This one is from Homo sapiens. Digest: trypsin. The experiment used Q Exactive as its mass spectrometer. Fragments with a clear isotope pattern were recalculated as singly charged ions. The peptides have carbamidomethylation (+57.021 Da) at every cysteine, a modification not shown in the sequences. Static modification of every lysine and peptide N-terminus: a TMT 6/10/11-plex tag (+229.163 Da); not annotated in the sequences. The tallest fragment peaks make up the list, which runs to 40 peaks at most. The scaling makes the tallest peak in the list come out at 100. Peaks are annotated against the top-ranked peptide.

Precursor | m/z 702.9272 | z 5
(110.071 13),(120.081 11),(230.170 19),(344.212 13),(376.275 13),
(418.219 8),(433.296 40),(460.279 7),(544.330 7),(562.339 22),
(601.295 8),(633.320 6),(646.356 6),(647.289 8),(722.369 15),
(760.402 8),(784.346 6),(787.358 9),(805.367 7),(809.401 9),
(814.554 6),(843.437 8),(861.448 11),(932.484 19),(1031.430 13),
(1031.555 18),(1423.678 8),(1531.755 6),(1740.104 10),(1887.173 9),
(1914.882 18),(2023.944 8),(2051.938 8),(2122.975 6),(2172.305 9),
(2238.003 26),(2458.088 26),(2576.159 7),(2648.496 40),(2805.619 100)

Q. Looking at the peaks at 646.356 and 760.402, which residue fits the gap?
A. The match is asparagine (N): gap 114.046, residue mass 114.043.

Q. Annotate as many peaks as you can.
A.
y1+ +K 376.275
y2+ +G 433.296
y3+ +E 562.339
y4+ +C 722.369
y5+ +S 809.401
b2+ +VM 460.279
b3+ +W 646.356
b4+ +N 760.402
b5+ +T 861.448
b6+ +A 932.484
b7+ +V 1031.555
b11+ 1531.755
b14+ +MHD 1914.882
b15+ +H 2051.938
b16+ +A 2122.975
b17+ +D 2238.003
b19+ +YG 2458.088
y3-H2O+ 544.330
b5-H2O+ 843.437
a15+ 2023.944
imm. H 110.071
imm. F 120.081
cleaved tag 230.170

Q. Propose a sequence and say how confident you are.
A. VMWNTAVHSEFMHDHADYGFPSCEGK
Match confidence: firm, 99%

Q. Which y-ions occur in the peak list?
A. y1, y2, y3, y4 and y5.

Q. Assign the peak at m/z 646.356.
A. At m/z 646.356: b3+, corresponding to the first 3 residues (VMW), charge 1+.